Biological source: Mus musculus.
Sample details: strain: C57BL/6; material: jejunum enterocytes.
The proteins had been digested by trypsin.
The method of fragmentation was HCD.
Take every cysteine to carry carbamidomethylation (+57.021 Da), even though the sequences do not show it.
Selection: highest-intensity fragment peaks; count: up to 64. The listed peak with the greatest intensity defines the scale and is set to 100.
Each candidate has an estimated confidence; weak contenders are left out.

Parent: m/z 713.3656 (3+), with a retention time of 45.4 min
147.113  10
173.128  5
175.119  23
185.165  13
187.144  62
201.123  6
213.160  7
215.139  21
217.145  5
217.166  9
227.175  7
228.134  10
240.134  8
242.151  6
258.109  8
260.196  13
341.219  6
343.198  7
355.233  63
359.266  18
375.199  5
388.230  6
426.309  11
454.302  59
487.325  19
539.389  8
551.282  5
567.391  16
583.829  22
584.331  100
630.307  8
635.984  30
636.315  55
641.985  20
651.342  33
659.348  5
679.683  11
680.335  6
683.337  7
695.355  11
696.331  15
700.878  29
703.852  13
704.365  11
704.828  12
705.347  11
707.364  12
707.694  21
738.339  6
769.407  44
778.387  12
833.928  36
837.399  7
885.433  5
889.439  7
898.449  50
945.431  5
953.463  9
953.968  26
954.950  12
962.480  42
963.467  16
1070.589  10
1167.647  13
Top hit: TLQEEHVTVAQLREEAER - 99%
Chemical formula: C89H148N28O33
Intensity explained: 40%
Cleavages seen: 10 of 17
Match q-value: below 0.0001
Taxon: Mus musculus
Neutral mass: 2137.075 Da
Order not fixed by the main ion series: T8-V9, A10-E15, A16-E17
Annotated peaks: 175.12: y_1 | 187.14: a_2 | 215.14: b_2 | 343.20: b_3 | 375.20: y_3 | 551.28: y_9^2 | 641.99: y_16^3 | 651.34: y_11^2 | 679.68: y_17^3 | 700.88: y_12^2 | 707.36: p-H2O^3 | 707.69: p-NH3^3 | 738.34: b_6 | 769.41: y_13^2 | 833.93: y_14^2 | 885.43: y_7-NH3 | 889.44: y_15-H2O^2 | 898.45: y_15^2 | 953.97: y_16-NH3^2 | 962.48: y_16^2